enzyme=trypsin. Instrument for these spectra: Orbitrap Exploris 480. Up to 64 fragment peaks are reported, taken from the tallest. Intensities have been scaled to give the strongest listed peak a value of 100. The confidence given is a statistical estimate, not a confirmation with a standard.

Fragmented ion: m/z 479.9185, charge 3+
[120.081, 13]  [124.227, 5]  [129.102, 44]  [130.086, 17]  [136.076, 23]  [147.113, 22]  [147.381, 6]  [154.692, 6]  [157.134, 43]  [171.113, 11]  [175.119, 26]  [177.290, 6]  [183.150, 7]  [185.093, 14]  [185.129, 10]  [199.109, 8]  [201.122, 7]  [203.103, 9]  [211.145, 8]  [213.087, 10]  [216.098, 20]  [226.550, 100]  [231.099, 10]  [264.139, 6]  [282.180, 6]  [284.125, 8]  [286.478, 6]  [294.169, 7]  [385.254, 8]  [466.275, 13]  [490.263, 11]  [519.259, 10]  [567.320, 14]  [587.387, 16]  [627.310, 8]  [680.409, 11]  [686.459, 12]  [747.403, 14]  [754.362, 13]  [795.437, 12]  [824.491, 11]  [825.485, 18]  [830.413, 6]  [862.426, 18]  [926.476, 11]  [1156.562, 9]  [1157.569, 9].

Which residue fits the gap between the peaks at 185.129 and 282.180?
A gap of 97.051 fits proline (P), residue mass 97.053.

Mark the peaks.
Y immonium: 136.076
a2: 157.134
y1: 175.119
b2: 185.129
b3: 282.180
y3: 466.275
y8-H2O^2: 519.259
y4: 567.320
y10^2: 627.310
y5: 680.409
y6: 795.437
y7: 926.476
y9: 1156.562
y9 isotope: 1157.569

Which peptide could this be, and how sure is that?
1. AIPTEMDLTYKR: confident

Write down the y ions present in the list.
y1, y3, y4, y5, y6, y7, y9 and y10.